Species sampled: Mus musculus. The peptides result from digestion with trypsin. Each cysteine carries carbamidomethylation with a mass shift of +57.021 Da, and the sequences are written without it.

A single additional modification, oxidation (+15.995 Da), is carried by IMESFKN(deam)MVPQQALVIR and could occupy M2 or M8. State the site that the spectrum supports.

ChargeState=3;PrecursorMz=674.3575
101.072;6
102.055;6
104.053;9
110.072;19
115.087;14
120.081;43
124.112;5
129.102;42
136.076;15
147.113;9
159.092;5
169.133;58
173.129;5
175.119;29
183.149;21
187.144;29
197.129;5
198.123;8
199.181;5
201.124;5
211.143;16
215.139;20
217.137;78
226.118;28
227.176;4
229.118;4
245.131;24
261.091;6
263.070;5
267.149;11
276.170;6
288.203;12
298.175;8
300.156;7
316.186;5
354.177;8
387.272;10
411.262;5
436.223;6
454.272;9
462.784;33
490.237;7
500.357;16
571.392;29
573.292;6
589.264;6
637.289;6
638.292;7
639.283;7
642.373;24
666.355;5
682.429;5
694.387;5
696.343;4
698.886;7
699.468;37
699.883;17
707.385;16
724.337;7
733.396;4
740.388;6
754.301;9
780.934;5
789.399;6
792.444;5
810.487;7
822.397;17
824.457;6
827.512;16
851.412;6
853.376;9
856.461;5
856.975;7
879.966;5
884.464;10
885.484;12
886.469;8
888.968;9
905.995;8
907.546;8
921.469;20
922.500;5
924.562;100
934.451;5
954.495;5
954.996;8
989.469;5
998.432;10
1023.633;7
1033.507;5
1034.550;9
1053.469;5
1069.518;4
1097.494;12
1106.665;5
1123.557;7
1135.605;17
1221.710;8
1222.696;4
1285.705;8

Checked against b2 at 245.131, y15++ at 888.968 and y11 at 1285.705: M8 fits, no fit for M2. With the modification at M8, the peptide reads IMESFKN(deam)M(ox)VPQQALVIR.

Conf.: high, 99%
Matched peaks:
101.072: Q immonium
102.055: E immonium
104.053: M immonium
120.081: F immonium
169.133: int(VP-CO)
175.119: y1
197.129: int(VP)
198.123: int(PQ-CO)
217.137: a2
226.118: int(PQ)
245.131: b2
261.091: int(ME)
263.070: int(N(deam)M(ox))
276.170: int(FK)
288.203: y2
354.177: int(PQQ)
387.272: y3
454.272: y8-NH3++
462.784: y8++
490.237: int(KN(deam)M(ox)V)
500.357: y4
571.392: y5
589.264: b10-NH3++
682.429: y6-NH3
698.886: y12-NH3++
780.934: y13++
792.444: y14-CH4SO++
810.487: y7-NH3
824.457: y14++
827.512: y7
856.975: y15-CH4SO++
879.966: y15-H2O++
888.968: y15++
907.546: y8-NH3
924.562: y8
954.495: y16++
954.996: y16++ isotope
998.432: b8
1023.633: y9
1033.507: b9-CH4SO
1097.494: b9
1106.665: y10-CH4SO
1285.705: y11